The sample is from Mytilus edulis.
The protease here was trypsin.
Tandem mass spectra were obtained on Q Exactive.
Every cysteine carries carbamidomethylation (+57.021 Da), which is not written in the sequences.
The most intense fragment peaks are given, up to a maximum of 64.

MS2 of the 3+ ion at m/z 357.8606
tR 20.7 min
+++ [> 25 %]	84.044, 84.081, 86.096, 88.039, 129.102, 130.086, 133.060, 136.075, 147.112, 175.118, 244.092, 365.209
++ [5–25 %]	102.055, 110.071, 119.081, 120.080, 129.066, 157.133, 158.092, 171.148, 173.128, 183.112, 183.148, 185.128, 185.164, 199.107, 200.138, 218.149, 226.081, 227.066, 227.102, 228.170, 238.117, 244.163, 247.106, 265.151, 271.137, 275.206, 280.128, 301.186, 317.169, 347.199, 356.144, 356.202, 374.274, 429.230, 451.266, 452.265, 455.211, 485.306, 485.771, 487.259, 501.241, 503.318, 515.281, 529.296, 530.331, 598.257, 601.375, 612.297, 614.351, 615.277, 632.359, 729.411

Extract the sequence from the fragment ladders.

Converting the precursor at m/z 357.8606 (3+) to neutral mass gives 1070.560 Da.

From a start of water plus a proton (19.018), the y ions read from the C-terminal end:
y1 147.112: +128.094 = K
y2 275.206: +128.094 = K
y3 374.274: +99.068 = V
y4 503.318: +129.044 = E
y5 632.359: +129.041 = E
y6 729.411: +97.052 = P
MH+ - last y ion: 342.16 = a stretch of undetermined residues

From these steps alone: {342.16}PEEVKK.

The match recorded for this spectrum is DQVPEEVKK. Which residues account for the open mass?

342.16 Da is DQV, whose residues add up to 342.154.
Its calculated mass is 1070.561 Da, and the precursor gives 1070.560.

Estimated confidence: confident, 99%
Identified fragments: y1-H2O+ 129.102, y6++ 365.209, imm. K-NH3 84.081, y1+ 147.112, imm. E-H2O 84.044, a1+ 88.039, b2+ 244.092, y1-NH3+ 130.086, y5+ 632.359, y6+ 729.411, internal PEE 356.144, imm. E 102.055, y5-H2O+ 614.351, y4+ 503.318, internal VPEE 455.211, y2+ 275.206, b2-NH3+ 227.066, y6-H2O++ 356.202, y3+ 374.274, b2-H2O+ 226.081, y4-H2O+ 485.306